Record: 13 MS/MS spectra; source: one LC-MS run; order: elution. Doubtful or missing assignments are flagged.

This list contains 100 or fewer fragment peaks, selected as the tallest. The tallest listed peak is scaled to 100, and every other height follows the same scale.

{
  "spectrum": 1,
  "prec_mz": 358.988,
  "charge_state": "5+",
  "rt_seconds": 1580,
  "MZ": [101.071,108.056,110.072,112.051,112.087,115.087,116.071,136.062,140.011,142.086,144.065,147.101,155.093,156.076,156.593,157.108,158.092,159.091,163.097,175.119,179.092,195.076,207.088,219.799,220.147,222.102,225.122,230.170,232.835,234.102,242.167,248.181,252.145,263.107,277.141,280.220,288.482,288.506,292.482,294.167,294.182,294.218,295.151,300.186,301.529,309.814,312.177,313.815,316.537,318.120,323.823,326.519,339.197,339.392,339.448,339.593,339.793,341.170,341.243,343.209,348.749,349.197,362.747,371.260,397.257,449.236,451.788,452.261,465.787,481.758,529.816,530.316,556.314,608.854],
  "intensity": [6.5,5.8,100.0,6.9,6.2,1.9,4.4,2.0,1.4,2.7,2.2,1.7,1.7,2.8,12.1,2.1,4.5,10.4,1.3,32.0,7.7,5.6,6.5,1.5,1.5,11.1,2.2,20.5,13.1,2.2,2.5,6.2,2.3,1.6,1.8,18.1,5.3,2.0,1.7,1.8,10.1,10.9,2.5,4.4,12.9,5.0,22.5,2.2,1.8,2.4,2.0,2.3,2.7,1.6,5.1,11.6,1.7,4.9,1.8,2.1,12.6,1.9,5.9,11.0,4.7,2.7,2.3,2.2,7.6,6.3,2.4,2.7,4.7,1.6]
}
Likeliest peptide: [TMT6plex]-K[TMT6plex]HS[Phospho]HQWHHR, probability 99%
Fragment assignments:
immonium Q 101.07
immonium H 110.07
immonium R-NH3 112.09
y2++ 156.59
y1-H2O 157.11
y1-NH3 158.09
immonium W 159.09
y1 175.12
y3++ 225.12
tag ion 230.17
b2+++ 242.17
y2-H2O 294.17
b1++ 294.22
y2-NH3 295.15
y2 312.18
precursor-H3PO4^5 339.39
b2++ 362.75
b3-H3PO4++ 397.26
y3 449.24
b4-H3PO4++ 465.79
b5-H3PO4++ 529.82
b5-H3PO4++ 13C 530.32

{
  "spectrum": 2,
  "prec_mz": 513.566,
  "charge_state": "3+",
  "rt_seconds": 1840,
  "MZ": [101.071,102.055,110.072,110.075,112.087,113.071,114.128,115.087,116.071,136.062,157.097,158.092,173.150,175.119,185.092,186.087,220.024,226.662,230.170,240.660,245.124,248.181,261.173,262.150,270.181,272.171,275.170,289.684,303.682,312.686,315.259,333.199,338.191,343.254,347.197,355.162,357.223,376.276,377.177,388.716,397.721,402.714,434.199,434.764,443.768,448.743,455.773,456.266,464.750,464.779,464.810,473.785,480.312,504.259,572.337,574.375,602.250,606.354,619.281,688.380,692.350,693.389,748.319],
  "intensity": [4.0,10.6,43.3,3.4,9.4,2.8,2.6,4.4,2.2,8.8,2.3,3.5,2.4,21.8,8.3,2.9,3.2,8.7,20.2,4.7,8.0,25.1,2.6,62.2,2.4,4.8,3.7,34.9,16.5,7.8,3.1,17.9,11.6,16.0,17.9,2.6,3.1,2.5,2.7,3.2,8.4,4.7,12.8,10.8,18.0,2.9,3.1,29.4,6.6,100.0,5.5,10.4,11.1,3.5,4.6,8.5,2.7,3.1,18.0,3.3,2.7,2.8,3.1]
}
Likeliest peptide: [TMT6plex]-LHS[Phospho]GSEGQGDSR, probability 85% or [TMT6plex]-LHSGS[Phospho]EGQGDSR, probability 10%
These differ only in where the modification sits.
Fragment assignments, taking the likeliest candidate:
immonium Q 101.07
immonium E 102.06
immonium H 110.07
immonium R-NH3 112.09
y1-NH3 158.09
y1 175.12
tag ion 230.17
b2++ 240.66
y2-NH3 245.12
y2 262.15
b3-H3PO4++ 275.17
b4-H3PO4++ 303.68
a1 315.26
b1 343.25
b5-H3PO4++ 347.20
y3 377.18
y4 434.20
b2 480.31
b8-H3PO4++ 504.26
y6-NH3 602.25
b4-H3PO4 606.35
y6 619.28
b5-H3PO4 693.39
y7 748.32

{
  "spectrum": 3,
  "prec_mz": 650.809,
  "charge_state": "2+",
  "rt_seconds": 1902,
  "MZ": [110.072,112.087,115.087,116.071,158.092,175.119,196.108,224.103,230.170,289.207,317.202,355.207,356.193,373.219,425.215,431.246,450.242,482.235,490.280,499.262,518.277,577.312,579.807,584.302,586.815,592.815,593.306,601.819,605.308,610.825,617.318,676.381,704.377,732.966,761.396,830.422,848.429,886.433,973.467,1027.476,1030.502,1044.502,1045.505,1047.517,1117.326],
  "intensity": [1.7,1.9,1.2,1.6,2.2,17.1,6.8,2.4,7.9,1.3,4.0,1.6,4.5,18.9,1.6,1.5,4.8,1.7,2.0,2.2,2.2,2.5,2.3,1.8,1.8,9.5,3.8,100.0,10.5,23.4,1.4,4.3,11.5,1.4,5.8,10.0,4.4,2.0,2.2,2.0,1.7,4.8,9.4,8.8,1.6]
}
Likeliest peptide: [TMT6plex]-SNSSVGS[Phospho]PTR, probability 98%
Fragment assignments:
immonium R-NH3 112.09
y1-NH3 158.09
y1 175.12
tag ion 230.17
a1 289.21
b1 317.20
y3-H2O 355.21
y3-NH3 356.19
y3 373.22
b2 431.25
a3 490.28
y5-H3PO4 499.26
b3 518.28
a4 577.31
precursor-H3PO4++ 601.82
b4 605.31
a5 676.38
b5 704.38
b6 761.40
b7-H3PO4 830.42
y9-H3PO4 886.43

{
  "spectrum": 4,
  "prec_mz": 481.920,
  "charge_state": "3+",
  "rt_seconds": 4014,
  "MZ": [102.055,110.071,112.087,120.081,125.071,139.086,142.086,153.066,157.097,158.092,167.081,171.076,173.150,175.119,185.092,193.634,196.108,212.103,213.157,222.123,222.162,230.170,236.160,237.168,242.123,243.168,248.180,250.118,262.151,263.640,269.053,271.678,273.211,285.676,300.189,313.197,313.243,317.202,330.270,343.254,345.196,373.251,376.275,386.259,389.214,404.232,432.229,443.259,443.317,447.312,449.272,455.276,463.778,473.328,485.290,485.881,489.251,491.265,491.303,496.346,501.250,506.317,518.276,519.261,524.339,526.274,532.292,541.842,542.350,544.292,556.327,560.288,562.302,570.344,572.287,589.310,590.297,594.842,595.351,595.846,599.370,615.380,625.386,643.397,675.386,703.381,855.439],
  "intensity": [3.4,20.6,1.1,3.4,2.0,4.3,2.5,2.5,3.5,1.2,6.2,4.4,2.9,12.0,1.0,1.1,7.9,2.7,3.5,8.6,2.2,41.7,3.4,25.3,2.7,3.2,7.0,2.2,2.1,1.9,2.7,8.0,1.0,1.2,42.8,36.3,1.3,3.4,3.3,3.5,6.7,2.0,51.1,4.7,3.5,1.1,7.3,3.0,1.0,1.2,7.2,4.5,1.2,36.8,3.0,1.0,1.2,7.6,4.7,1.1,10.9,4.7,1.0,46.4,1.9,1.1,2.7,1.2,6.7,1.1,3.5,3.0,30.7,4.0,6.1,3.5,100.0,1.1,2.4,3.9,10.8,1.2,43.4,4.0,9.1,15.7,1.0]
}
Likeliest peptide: [TMT6plex]-SSSAS[Phospho]PELK[TMT6plex], probability 90%
Fragment assignments:
immonium E 102.06
tag ion 230.17
b1 317.20
y1 376.28
b2 404.23
b3 491.27
b4-H2O 544.29
b4 562.30

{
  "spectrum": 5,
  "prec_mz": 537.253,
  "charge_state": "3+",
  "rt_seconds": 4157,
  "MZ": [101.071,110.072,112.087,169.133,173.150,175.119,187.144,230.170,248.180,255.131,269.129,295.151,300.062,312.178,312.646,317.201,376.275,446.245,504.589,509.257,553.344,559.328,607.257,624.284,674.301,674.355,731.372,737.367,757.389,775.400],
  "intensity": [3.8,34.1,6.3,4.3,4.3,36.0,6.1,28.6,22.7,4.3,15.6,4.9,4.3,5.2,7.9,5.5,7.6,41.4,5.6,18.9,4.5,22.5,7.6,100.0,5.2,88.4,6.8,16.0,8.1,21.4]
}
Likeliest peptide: [TMT6plex]-SELDTIDS[Phospho]QHR, probability 99%
Fragment assignments:
immonium Q 101.07
immonium H 110.07
immonium R-NH3 112.09
y1 175.12
tag ion 230.17
y4-H3PO4++ 255.13
y2-NH3 295.15
y2 312.18
y5-H3PO4++ 312.65
b1 317.20
b2 446.25
precursor-H3PO4+++ 504.59
y4-H3PO4 509.26
b3 559.33
y5-H3PO4 624.28
b4 674.36
y6-H3PO4 737.37
b5-H2O 757.39
b5 775.40

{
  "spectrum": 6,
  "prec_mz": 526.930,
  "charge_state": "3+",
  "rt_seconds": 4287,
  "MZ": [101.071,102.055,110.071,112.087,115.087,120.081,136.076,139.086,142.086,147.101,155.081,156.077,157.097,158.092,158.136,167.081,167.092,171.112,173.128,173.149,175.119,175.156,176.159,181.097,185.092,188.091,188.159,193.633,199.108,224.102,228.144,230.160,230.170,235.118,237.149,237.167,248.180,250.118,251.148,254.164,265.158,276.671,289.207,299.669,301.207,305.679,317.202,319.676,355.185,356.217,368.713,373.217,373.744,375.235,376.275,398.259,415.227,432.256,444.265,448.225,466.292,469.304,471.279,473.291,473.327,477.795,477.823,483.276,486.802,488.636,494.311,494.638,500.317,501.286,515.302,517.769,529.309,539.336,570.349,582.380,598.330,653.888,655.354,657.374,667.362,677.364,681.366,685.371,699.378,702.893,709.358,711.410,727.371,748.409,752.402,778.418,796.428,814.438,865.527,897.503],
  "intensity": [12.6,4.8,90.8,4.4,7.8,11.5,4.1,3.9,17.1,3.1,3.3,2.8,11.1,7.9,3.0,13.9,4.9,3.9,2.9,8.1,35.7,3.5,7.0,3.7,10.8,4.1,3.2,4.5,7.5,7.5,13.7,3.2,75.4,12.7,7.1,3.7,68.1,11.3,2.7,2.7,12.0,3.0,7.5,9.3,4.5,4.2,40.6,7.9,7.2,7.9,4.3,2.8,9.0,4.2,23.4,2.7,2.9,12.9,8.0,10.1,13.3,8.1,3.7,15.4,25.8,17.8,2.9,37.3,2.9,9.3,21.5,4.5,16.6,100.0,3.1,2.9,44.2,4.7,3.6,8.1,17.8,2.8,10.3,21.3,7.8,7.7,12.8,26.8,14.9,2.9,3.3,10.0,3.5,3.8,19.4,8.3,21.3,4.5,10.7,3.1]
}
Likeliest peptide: [TMT6plex]-SPSPSPTS[Phospho]PGSLR, probability 85% or [TMT6plex]-SPSPSPT[Phospho]SPGSLR, probability 15%
These differ only in where the modification sits.
Fragment assignments, taking the likeliest candidate:
immonium R-NH3 112.09
y1-NH3 158.09
y1 175.12
tag ion 230.17
y5++ 265.16
a1 289.21
y6-H3PO4++ 299.67
b1 317.20
y3 375.24
y4-NH3 415.23
y4 432.26
a3 473.29
b3-H2O 483.28
b3 501.29
y5 529.31
a5 657.37
b5-H2O 667.36
b5 685.37
y7-H3PO4 699.38
y8-H3PO4 796.43

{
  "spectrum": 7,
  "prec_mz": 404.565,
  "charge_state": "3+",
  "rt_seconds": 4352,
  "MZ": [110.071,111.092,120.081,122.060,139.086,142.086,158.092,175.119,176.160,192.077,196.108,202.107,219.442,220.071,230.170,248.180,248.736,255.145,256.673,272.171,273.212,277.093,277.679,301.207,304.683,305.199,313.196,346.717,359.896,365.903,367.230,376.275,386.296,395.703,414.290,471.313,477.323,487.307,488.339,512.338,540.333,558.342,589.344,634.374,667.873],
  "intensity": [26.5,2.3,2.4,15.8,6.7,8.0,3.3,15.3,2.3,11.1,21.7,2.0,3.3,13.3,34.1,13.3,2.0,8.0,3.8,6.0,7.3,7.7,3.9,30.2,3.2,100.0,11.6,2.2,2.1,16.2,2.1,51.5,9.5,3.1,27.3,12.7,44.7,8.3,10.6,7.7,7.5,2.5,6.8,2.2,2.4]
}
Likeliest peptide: [TMT6plex]-ALGS[Phospho]PTK[TMT6plex], probability 90% or [TMT6plex]-ALGSPT[Phospho]K[TMT6plex], probability 5%
These differ only in where the modification sits.
Fragment assignments, taking the likeliest candidate:
tag ion 230.17
a1 273.21
b1 301.21
y1 376.28
a2 386.30
b2 414.29
b3 471.31
y2 477.32
b4-H3PO4 540.33

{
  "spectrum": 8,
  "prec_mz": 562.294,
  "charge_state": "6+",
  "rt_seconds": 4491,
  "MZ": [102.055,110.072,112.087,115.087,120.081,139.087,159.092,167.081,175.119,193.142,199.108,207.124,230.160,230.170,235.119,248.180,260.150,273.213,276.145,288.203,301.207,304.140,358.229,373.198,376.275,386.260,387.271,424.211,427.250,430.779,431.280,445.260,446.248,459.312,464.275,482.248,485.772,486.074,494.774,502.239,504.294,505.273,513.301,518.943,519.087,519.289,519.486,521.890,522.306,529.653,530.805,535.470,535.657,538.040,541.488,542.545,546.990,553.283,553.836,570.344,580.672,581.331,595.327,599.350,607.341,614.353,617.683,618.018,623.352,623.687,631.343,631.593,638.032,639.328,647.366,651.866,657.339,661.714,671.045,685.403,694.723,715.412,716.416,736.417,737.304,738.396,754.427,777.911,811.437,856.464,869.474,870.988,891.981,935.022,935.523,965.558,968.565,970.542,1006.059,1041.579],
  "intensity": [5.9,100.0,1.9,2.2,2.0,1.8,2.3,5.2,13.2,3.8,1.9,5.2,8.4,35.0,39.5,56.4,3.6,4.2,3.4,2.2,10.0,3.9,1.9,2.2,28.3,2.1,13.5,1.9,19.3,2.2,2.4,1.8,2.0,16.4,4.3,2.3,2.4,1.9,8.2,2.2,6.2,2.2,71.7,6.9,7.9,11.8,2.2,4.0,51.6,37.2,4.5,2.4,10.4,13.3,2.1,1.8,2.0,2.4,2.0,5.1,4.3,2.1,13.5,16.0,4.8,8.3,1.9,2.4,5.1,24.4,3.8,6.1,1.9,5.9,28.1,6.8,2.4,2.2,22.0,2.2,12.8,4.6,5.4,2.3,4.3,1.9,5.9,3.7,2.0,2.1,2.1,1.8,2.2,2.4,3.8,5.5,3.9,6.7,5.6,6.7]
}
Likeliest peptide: [TMT6plex]-QSQVLC[Carbamidomethyl]GY[Phospho]LDAIPPTFYRPYFRIVR, probability 45% or [TMT6plex]-QSQVLC[Carbamidomethyl]GYLDAIPPTFYRPY[Phospho]FRIVR, probability 30% or [TMT6plex]-QSQVLC[Carbamidomethyl]GYLDAIPPTFY[Phospho]RPYFRIVR, probability 10%
These differ only in where the modification sits.
Fragment assignments, taking the likeliest candidate:
immonium R-NH3 112.09
immonium F 120.08
y1 175.12
tag ion 230.17
b1 358.23
y3 387.27
y6++ 427.25
b2 445.26
y8++ 553.84
y16+++ 671.05
y13++ 856.46
y16++ 1006.06

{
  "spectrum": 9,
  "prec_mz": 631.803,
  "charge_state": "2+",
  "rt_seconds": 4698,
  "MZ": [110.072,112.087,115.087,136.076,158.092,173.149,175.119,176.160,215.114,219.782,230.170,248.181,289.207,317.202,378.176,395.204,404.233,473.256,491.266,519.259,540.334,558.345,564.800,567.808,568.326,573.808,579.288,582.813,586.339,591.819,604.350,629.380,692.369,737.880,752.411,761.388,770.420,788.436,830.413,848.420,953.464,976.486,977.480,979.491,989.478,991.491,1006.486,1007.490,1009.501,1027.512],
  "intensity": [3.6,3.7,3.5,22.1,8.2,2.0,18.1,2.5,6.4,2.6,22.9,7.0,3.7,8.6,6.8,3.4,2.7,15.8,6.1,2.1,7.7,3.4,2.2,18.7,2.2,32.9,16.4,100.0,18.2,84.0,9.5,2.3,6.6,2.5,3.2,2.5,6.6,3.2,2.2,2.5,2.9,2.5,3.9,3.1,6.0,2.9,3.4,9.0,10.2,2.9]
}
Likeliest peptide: [TMT6plex]-SSS[Phospho]LPSYGR, probability 75% or [TMT6plex]-SSSLPS[Phospho]YGR, probability 20%
These differ only in where the modification sits.
Fragment assignments, taking the likeliest candidate:
immonium R-NH3 112.09
immonium Y 136.08
y1-NH3 158.09
y1 175.12
y2-NH3 215.11
tag ion 230.17
a1 289.21
b1 317.20
y3-NH3 378.18
y3 395.20
b2 404.23
b3-H3PO4 473.26
y5 579.29
precursor-H3PO4++ 582.81
b4-H3PO4 586.34
y6 692.37
y7-H3PO4 761.39
b6-H3PO4 770.42
y8-H3PO4 848.42

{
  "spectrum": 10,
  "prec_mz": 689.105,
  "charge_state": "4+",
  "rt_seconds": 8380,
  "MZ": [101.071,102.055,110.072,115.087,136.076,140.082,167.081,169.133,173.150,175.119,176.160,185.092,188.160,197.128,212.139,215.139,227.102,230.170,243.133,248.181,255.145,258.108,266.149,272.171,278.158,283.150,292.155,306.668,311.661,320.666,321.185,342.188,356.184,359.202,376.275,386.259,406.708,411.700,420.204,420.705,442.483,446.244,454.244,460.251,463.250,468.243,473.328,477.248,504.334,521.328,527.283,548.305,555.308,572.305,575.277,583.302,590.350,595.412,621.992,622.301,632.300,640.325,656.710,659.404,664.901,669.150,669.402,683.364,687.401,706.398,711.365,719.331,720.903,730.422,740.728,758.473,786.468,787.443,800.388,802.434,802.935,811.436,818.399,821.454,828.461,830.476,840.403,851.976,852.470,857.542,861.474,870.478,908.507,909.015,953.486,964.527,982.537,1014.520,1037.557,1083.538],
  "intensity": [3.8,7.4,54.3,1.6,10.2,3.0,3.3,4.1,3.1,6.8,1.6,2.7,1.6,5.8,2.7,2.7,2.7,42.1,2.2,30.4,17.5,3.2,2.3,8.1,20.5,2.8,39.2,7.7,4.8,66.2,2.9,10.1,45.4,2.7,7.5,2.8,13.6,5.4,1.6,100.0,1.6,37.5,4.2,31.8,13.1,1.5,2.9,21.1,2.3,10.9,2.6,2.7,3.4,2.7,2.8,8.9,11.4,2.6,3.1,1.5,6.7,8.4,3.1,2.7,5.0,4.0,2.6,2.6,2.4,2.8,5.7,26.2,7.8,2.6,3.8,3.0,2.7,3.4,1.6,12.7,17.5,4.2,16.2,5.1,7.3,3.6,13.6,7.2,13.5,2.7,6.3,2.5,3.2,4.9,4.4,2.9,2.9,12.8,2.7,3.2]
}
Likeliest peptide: [TMT6plex]-TDHGAEIVYK[TMT6plex]S[Phospho]PVVSGDTSPR, probability 99%
Fragment assignments:
immonium E 102.06
immonium H 110.07
immonium Y 136.08
SP-H2O internal 167.08
PV-CO internal 169.13
y1 175.12
SP internal 185.09
PV internal 197.13
EI-CO internal 215.14
tag ion 230.17
EI internal 243.13
y2-NH3 255.15
GAE internal 258.11
y2 272.17
b3-H2O++ 283.15
b3++ 292.16
b4-H2O++ 311.66
b4++ 320.67
b5++ 356.18
y3 359.20
b6-H2O++ 411.70
b6++ 420.71
b2 446.24
y4 460.25
b7-H2O++ 468.24
b7++ 477.25
YK[TMT6plex] internal 521.33
a3 555.31
y5 575.28
b3 583.30
y6 632.30
b4 640.33
a5 683.36
b5 711.37
y7 719.33
y12-H3PO4++ 720.90
y8-H2O 800.39
y13-H3PO4++ 802.43
y13-H3PO4++ 13C 802.94
y8 818.40
b11-H3PO4++ 821.45
b6 840.40
y14-H3PO4++ 851.98
y14-H3PO4++ 13C 852.47
y15-H3PO4++ 908.51
y15-H3PO4++ 13C 909.02
b7 953.49
y10 1014.52
y11-H3PO4 1083.54

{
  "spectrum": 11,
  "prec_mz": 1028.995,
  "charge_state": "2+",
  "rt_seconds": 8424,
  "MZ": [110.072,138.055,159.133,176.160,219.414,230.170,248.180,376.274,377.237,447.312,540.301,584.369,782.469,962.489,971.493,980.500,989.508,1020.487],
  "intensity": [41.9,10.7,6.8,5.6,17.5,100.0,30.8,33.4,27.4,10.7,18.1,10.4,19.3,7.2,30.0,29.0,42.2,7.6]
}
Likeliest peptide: [TMT6plex]-FYYSSGSSS[Phospho]PTHAK[TMT6plex], probability 45% or [TMT6plex]-FYYS[Phospho]SGSSSPTHAK[TMT6plex], probability 10% or [TMT6plex]-FYYSSGS[Phospho]SSPTHAK[TMT6plex], probability 10% or [TMT6plex]-FYYSSGSS[Phospho]SPTHAK[TMT6plex], probability 10%
These differ only in where the modification sits.
Fragment assignments, taking the likeliest candidate:
immonium H 110.07
tag ion 230.17
y1 376.27
b1 377.24
y2 447.31
b2 540.30
y3 584.37
y5 782.47

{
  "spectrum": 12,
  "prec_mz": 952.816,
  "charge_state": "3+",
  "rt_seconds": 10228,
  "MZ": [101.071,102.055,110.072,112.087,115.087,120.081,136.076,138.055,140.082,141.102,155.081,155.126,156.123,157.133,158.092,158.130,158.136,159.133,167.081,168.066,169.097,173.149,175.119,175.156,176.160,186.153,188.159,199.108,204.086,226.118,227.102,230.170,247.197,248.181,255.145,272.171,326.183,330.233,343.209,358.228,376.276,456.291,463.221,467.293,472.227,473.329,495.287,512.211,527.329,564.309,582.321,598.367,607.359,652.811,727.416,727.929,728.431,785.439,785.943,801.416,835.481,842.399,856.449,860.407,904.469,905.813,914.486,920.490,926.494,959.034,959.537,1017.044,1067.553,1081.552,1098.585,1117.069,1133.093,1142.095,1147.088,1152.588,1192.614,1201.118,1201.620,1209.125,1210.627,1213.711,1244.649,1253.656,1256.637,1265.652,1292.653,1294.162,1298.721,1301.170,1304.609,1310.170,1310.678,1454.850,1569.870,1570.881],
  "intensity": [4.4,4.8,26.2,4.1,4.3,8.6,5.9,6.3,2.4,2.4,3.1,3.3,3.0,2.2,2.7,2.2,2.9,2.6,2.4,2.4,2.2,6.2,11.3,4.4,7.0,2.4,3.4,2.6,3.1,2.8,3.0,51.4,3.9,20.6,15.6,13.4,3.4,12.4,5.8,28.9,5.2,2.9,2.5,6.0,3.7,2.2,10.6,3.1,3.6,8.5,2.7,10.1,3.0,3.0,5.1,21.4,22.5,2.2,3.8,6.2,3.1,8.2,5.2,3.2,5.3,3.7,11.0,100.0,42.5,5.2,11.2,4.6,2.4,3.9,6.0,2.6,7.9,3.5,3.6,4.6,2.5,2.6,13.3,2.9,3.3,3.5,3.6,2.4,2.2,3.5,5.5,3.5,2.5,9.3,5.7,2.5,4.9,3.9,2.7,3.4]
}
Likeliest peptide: [TMT6plex]-QHSYDT[Phospho]FVDLQK[TMT6plex]EEAALAPR, probability 70% or [TMT6plex]-QHS[Phospho]YDTFVDLQK[TMT6plex]EEAALAPR, probability 30%
These differ only in where the modification sits.
Fragment assignments, taking the likeliest candidate:
immonium Q 101.07
immonium E 102.06
immonium H 110.07
immonium R-NH3 112.09
immonium F 120.08
immonium Y 136.08
y1-NH3 158.09
y1 175.12
tag ion 230.17
y2-NH3 255.15
y2 272.17
y3-NH3 326.18
a1 330.23
y3 343.21
b1 358.23
y4 456.29
a2 467.29
b6-H3PO4++ 472.23
b2 495.29
b6-H2O++ 512.21
y5 527.33
b3-H2O 564.31
b3 582.32
y6 598.37
y9++ 607.36
b9-H3PO4++ 652.81
y7 727.42
y11++ 727.93
y11++ 13C 728.43
y12++ 785.44
y12++ 13C 785.94
b5-H2O 842.40
y8 856.45
b5 860.41
y19-H3PO4++ 1201.12
y9 1213.71
b9-H3PO4 1304.61
y11 1454.85
y12 1569.87
y12 13C 1570.88

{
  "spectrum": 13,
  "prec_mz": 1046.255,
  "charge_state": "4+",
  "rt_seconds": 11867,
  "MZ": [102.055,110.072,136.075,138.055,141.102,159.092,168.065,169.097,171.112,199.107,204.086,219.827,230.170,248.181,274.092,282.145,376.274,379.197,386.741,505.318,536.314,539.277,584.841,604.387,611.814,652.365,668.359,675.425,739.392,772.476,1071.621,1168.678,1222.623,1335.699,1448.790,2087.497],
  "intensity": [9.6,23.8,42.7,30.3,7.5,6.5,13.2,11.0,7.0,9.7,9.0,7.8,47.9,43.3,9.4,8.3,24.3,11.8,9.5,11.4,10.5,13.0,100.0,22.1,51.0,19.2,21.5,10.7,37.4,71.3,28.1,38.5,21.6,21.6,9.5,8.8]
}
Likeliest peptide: [TMT6plex]-GHDLSPLASDILTNTS[Phospho]GSMDEGDDYLPPTTPAVEK[TMT6plex], probability 25% or [TMT6plex]-GHDLSPLASDILTNTSGS[Phospho]MDEGDDYLPPTTPAVEK[TMT6plex], probability 25% or [TMT6plex]-GHDLSPLASDILTNT[Phospho]SGSMDEGDDYLPPTTPAVEK[TMT6plex], probability 15% or [TMT6plex]-GHDLSPLASDILT[Phospho]NTSGSMDEGDDYLPPTTPAVEK[TMT6plex], probability 15%
These differ only in where the modification sits.
Fragment assignments, taking the likeliest candidate:
immonium E 102.06
immonium H 110.07
immonium Y 136.08
PA-CO internal 141.10
PA internal 169.10
AV internal 171.11
PT internal 199.11
tag ion 230.17
y1 376.27
y5++ 386.74
y2 505.32
y8++ 536.31
b3 539.28
y9++ 584.84
y3 604.39
b10++ 611.81
b4 652.37
b11++ 668.36
y4 675.43
b5 739.39
y5 772.48
y8 1071.62
y9 1168.68
b10 1222.62
b11 1335.70
b12 1448.79

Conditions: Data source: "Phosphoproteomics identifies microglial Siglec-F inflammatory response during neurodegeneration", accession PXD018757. Origin (species): Mus musculus. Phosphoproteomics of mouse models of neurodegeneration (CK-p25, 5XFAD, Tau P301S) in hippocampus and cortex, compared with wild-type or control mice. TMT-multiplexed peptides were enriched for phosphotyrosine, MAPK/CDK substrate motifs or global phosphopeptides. Experimental condition: method: TMT labelled, phosphopeptide enrichment, LC-MS/MS. Digestion enzyme: trypsin. Ions fragmented via HCD.